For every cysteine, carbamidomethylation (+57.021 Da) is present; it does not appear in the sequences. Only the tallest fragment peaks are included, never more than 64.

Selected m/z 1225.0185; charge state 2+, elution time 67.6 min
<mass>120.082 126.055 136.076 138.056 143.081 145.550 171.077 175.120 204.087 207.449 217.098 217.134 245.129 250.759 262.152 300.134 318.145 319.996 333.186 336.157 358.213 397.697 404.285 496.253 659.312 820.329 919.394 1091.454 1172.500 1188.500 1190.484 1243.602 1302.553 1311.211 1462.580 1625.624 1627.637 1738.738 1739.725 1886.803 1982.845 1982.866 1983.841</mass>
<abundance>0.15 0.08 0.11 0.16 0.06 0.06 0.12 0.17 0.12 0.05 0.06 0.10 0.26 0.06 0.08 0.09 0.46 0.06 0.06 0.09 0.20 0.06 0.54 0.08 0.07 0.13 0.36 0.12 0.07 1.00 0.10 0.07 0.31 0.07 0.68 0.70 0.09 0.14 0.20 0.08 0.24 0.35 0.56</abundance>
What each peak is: no assignments
Candidates: unidentified
Observed mass: 2448.022 Da

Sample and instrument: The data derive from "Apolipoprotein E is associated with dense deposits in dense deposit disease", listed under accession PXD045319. Sample organism: Homo sapiens. Cleaved with trypsin.